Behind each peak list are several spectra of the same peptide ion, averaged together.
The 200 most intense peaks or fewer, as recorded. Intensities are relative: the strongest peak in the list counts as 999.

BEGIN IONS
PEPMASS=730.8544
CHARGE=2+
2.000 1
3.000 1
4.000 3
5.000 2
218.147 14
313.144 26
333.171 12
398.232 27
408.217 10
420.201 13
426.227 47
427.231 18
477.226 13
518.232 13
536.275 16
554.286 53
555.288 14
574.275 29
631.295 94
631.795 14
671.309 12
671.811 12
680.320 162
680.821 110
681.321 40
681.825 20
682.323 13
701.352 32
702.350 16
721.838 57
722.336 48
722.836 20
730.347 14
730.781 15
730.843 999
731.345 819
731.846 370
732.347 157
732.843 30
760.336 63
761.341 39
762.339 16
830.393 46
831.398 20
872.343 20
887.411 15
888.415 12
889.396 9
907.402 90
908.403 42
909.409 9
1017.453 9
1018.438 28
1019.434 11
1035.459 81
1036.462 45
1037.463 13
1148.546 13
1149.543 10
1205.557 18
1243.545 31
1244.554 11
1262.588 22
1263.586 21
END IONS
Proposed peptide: TPGGIQFEGPGSDAK
How sure: confident, 99%
Modifications: none | Formula: C63H97N17O23 | Bond coverage: 13 of 14 | Residues whose order the peaks leave open: A14-K15
Explained peaks:
218.147,y2
333.171,y3
420.201,y4
477.226,y5
574.275,y6
631.295,y7
760.336,y8
907.402,y9
1035.459,y10
518.232,y10^2
1148.546,y11
1205.557,y12
1262.588,y13
680.320,y14^2
313.144,b4
426.227,b5
554.286,b6
701.352,b7
830.393,b8
887.411,b9
1243.545,b13
889.396,y9-H2O
1017.453,y10-H2O
1018.438,y10-NH3
671.309,y14-H2O^2
671.811,y14-NH3^2
408.217,b5-H2O
536.275,b6-H2O
398.232,a5
721.838,p-H2O^2
730.843,p^2
427.231,b5+i
555.288,b6+i
680.821,y14^2+i
681.321,y14^2+2i
681.825,y14^2+3i
702.350,b7+i
722.336,p-H2O^2+i
722.836,p-H2O^2+2i
731.345,p^2+i
731.846,p^2+2i
732.347,p^2+3i
761.341,y8+i
762.339,y8+2i
831.398,b8+i
888.415,b9+i
908.403,y9+i
909.409,y9+2i
1019.434,y10-NH3+i
1036.462,y10+i
1037.463,y10+2i
1149.543,y11+i
1244.554,b13+i
1263.586,y13+i

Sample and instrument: This sample is of Zea mays origin. The fragments were produced by CID.